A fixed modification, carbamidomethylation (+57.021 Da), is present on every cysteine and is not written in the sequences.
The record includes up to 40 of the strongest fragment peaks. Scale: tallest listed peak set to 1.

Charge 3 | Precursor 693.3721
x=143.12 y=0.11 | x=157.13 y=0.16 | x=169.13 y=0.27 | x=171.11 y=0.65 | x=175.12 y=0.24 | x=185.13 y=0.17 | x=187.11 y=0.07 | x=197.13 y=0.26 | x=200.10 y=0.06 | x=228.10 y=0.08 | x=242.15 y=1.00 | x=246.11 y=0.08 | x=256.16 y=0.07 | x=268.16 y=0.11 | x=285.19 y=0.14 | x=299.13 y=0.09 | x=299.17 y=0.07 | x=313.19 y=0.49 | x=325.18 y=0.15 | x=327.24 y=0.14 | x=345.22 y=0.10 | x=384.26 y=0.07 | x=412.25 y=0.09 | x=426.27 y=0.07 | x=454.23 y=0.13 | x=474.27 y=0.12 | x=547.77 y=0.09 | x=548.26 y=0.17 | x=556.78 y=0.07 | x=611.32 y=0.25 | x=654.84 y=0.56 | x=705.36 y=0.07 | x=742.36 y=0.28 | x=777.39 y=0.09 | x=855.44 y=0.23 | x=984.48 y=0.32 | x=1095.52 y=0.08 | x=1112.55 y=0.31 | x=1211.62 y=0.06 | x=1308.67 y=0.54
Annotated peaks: y1 175.12, y3 345.22, y4 474.27, y5 611.32, y6 742.36, y7 855.44, y8 984.48, y9 1112.55, y9^2+ 556.78, y10 1211.62, y11 1308.67, y11^2+ 654.84, y12^2+ 705.36, y14^2+ 777.39, b2 171.11, b3 242.15, b5 426.27, y9-NH3 1095.52, y9-H2O^2+ 547.77, y9-NH3^2+ 548.26, a2 143.12, int AL-CO 157.13, int PV-CO 169.13, int AL 185.13, int VS 187.11, int PV 197.13, int SGT-H2O 228.10, int SGT 246.11, int ALA 256.16, int GALA 313.19, int PVQ 325.18, int PVQE 454.23
Candidates:
#1 IGALAVSGTPVQEIMHEAVR | secure
PTMs: none
Calculated monoisotopic mass: 2077.0990 Da
Error: -2.2 ppm
Share of listed intensity explained: 90%
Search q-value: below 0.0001
Taxon: Nitrospira moscoviensis

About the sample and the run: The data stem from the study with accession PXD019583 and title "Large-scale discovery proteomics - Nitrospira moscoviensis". Organism of origin: Nitrospira moscoviensis. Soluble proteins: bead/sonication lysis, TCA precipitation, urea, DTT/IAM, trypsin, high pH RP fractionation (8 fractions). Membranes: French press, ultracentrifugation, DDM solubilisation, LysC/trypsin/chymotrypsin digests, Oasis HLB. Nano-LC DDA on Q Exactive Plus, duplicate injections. Experimental condition: run type: fraction series; strain: M-1; genome: NZ_CP011801.1; material: cells; medium: NOB mineral salts medium with nitrite; setting: membrane bioreactor, steady state; extract: soluble protein fraction, high pH reversed-phase fractionated; fraction: high pH fraction 8. Digestion: trypsin.